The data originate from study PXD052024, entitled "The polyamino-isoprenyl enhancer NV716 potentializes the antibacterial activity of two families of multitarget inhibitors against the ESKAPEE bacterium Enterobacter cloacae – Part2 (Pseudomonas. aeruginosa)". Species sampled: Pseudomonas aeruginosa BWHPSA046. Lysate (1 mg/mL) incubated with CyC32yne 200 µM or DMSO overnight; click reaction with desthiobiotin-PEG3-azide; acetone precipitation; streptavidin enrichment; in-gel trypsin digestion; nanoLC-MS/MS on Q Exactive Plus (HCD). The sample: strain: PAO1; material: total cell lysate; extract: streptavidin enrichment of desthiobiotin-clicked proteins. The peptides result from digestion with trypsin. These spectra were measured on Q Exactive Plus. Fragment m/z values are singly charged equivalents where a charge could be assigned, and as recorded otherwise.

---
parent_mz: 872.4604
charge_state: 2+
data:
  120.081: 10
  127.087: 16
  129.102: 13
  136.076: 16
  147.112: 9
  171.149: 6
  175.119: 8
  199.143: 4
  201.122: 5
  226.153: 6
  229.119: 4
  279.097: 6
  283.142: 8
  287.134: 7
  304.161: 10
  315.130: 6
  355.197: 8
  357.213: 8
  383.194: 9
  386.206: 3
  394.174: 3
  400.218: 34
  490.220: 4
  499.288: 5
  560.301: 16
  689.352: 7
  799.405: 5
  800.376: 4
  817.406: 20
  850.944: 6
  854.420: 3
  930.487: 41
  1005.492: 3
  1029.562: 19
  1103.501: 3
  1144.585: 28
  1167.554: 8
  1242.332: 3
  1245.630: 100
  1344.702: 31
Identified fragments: 129.102 y1-H2O; 147.112 y1; 201.122 a2; 229.119 b2; 287.134 internal DK[+43.0058]; 315.130 internal QEG; 357.213 y3-H2O; 383.194 b3-NH3; 386.206 internal DK[+43.0058]V; 400.218 b3; 499.288 b4; 560.301 y5; 689.352 y6; 799.405 b14++; 800.376 y7-NH3; 817.406 y7; 930.487 y8; 1029.562 y9; 1144.585 y10; 1245.630 y11; 1344.702 y12
Peptide candidates:
1. IDK[+43.0058]VTDVLQEGQEVK, fairly high, 90%
Elemental formula: C74H126N20O28; Theoretical neutral mass: 1742.9050 Da; Error: +0.7 ppm; From protein: Polyribonucleotide nucleotidyltransferase (pnp, Q9HV59); Position in protein: 660-674; Taxon: Pseudomonas aeruginosa; Measured neutral mass: 1742.906 Da; Residues the ladder does not order: I1-D2, G11-V14